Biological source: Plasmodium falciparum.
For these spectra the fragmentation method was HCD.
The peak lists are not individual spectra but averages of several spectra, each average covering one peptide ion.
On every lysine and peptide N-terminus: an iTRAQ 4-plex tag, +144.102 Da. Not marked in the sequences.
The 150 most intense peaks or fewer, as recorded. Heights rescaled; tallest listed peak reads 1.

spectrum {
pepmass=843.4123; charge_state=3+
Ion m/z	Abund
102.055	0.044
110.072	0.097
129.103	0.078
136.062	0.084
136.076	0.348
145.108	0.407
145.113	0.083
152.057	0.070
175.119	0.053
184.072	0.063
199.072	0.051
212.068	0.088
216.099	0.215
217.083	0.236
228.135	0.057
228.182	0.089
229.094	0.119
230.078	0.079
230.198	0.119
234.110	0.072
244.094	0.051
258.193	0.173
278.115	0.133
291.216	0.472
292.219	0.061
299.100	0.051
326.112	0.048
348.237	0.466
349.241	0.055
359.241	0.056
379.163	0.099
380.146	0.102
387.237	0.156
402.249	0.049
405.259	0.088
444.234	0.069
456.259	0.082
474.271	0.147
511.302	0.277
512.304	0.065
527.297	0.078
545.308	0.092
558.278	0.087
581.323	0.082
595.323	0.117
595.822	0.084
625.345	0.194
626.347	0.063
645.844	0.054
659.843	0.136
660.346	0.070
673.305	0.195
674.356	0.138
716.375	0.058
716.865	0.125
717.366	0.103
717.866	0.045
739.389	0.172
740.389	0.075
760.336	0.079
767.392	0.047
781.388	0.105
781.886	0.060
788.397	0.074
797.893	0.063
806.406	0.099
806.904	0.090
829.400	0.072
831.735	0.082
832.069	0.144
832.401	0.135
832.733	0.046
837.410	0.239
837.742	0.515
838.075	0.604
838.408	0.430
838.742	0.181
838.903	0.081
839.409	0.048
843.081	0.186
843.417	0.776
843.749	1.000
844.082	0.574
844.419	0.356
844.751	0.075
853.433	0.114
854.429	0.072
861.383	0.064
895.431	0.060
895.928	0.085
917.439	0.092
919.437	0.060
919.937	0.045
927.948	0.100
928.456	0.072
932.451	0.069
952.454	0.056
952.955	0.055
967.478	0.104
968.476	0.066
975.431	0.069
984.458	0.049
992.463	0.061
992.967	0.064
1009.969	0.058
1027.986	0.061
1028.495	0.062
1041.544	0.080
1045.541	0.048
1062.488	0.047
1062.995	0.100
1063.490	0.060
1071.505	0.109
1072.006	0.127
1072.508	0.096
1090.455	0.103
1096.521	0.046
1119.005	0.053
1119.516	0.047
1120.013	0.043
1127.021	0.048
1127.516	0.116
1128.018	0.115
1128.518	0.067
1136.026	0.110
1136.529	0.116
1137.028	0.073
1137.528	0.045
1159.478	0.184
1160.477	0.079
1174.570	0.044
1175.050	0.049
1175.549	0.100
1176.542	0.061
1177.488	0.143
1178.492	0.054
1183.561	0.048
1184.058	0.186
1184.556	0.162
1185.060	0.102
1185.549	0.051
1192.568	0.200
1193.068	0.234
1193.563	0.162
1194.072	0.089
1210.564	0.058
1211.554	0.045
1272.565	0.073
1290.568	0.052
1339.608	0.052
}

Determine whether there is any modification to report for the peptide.
No reportable modification.

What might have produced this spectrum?
1. LESAENEKENENNNNYGK, 0.99

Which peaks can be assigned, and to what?
imm. E at 102.055, imm. Y at 136.076, intact tag at 145.108, int ES-H2O at 199.072, int EN-CO at 216.099, int ES at 217.083, int NN at 229.094, a1 at 230.198, int EN at 244.094, b1 at 258.193, int NY at 278.115, y1 at 291.216, y1 13C at 292.219, y2 at 348.237, y2 13C at 349.241, a2 at 359.241, b2 at 387.237, int EK at 402.249, b3-H2O at 456.259, b3 at 474.271, y3 at 511.302, y3 13C at 512.304, b4-H2O at 527.297, b4 at 545.308, b8++ at 595.323, b8++ 13C at 595.822, y4 at 625.345, y4 13C at 626.347, b9++ at 659.843, b9++ 13C at 660.346, b5 at 674.356, b10++ at 716.865, b10++ 13C at 717.366, b10++ 13C2 at 717.866, y5 at 739.389, y5 13C at 740.389, b11++ at 781.388, b11++ 13C at 781.886, b6 at 788.397, y11-NH3++ at 797.893, y11++ at 806.406, y11++ 13C at 806.904, b12-H2O++ at 829.400, parent-H2O+++ at 837.410, parent-NH3+++ at 837.742, parent-NH3+++ 13C at 838.075, parent-NH3+++ 13C2 at 838.408, parent-NH3+++ 13C3 at 838.742, parent+++ at 843.417, parent+++ 13C at 843.749, parent+++ 13C2 at 844.082, parent+++ 13C3 at 844.419, y6 at 853.433, y6 13C at 854.429, b13++ at 895.431, b13++ 13C at 895.928, b7 at 917.439, y13-NH3++ at 919.437, y13-NH3++ 13C at 919.937, y13++ at 927.948, y13++ 13C at 928.456, b14++ at 952.454, b14++ 13C at 952.955, y7 at 967.478, y7 13C at 968.476, y14++ at 992.463, y14++ 13C at 992.967, y15++ at 1027.986, y15++ 13C at 1028.495, y16-NH3++ at 1062.995, y16-NH3++ 13C at 1063.490, y16++ at 1071.505, y16++ 13C at 1072.006, y16++ 13C2 at 1072.508, y8 at 1096.521, y17-H2O++ at 1127.021, y17-NH3++ at 1127.516, y17-NH3++ 13C at 1128.018, y17-NH3++ 13C2 at 1128.518, y17++ at 1136.026, y17++ 13C at 1136.529, y17++ 13C2 at 1137.028, y17++ 13C3 at 1137.528, y9 at 1210.564, y9 13C at 1211.554, y10 at 1339.608

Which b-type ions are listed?
b1, b2, b3, b4, b5, b6, b7, b8, b9, b10, b11, b13 and b14.

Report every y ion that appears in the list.
y1, y2, y3, y4, y5, y6, y7, y8, y9, y10, y11, y13, y14, y15, y16 and y17.

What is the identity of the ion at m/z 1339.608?
At m/z 1339.608 the ion is y10, which denotes the last 10 residues (ENENNNNYGK), charge 1+.